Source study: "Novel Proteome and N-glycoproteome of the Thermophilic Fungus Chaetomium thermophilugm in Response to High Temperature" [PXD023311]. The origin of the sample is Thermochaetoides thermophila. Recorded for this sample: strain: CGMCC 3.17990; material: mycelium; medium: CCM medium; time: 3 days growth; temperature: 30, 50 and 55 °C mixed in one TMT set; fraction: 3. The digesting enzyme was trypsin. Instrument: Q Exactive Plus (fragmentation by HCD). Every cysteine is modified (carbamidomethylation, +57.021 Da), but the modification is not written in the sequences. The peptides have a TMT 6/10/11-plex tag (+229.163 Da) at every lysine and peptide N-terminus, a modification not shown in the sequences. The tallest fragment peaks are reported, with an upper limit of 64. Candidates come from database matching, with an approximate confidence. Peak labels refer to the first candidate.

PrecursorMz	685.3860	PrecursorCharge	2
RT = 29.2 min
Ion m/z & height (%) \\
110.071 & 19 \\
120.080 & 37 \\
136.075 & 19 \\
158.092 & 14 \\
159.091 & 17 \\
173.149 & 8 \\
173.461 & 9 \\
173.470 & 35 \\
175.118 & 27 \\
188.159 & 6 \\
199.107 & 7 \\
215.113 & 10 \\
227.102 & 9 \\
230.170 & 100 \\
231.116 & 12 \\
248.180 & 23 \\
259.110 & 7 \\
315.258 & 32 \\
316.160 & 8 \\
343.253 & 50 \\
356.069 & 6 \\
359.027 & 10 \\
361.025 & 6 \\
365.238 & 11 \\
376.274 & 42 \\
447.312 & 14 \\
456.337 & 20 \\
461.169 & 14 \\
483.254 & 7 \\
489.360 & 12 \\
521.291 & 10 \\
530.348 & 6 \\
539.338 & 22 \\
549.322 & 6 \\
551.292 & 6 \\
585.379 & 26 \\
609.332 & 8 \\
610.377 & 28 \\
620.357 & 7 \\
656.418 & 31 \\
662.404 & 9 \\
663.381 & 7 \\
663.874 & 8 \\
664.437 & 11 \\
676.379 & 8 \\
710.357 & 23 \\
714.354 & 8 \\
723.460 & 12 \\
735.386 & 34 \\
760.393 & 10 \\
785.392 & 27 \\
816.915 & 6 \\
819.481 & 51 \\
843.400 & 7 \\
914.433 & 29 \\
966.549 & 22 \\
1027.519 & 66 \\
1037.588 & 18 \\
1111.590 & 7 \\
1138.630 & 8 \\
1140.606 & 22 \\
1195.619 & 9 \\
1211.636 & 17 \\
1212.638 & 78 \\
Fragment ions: y1 = 175.118; y5 = 551.292; y6 = 714.354; y7 = 785.392; y8 = 914.433; y9 = 1027.519; b1 = 343.253; b2 = 456.337; b3 = 585.379; b4 = 656.418; b5 = 819.481; b6 = 966.549; b7 = 1037.588; b8 = 1138.630; y1-NH3 = 158.092; y2-NH3 = 215.113; y3-NH3 = 316.160; a1 = 315.258; precursor-H2O++ = 676.379; F immonium = 120.080; Y immonium = 136.075; whole tag = 230.170
Proposed sequence: IIEAYFATGR, probability 99%
Mods: only the fixed ones; Molecular formula: C61[13C]4H101N14[15N]O17; Theoretical neutral mass: 1368.7604 Da; Explained intensity: 50%; Bond coverage: 9 of 9; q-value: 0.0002; Protein: RRM domain-containing protein (CTHT_0057890, G0SCN8); Species: Chaetomium thermophilum; Measured neutral mass: 1368.757 Da